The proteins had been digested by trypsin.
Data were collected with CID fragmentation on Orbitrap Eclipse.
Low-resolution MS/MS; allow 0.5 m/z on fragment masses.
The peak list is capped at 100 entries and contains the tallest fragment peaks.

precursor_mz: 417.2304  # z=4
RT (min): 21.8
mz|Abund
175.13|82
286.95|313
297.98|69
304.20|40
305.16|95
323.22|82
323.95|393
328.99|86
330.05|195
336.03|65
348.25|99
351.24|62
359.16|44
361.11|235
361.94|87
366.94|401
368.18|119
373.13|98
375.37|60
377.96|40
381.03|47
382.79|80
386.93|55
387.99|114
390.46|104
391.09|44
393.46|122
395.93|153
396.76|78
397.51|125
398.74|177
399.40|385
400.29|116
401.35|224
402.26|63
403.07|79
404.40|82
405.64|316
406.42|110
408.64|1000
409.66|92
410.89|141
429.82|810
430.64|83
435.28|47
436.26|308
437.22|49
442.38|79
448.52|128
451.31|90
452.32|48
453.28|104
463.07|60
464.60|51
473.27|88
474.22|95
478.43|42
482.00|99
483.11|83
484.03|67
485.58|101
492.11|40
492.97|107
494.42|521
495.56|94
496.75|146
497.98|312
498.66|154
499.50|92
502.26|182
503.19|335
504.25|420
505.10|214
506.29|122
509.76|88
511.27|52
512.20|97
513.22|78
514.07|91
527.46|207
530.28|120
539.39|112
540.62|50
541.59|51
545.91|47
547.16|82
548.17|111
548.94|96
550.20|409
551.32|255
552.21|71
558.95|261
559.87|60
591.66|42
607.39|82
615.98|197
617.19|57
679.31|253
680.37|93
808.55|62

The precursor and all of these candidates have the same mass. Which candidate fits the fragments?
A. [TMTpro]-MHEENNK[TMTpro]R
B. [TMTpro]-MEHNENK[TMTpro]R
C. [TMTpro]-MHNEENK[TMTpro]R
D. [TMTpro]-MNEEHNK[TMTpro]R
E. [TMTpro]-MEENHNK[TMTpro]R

Answer: D ([TMTpro]-MNEEHNK[TMTpro]R). b and y ions matched to peaks: 14 for A, 15 for B, 13 for C, 19 for D and 15 for E.

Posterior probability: 0.99
Ion assignments: y_1+ = 175.13; y_4+++ = 286.95; y_4++ = 429.82; b_1+ = 436.26; b_1+ isotope = 437.22; b_5++ = 473.27; y_5++ = 494.42; b_7+++ = 497.98; b_6++ = 530.28; b_2+ = 550.20; y_6++ = 558.95; y_2+ = 607.39; y_7++ = 615.98; b_3+ = 679.31; b_3+ isotope = 680.37; b_4+ = 808.55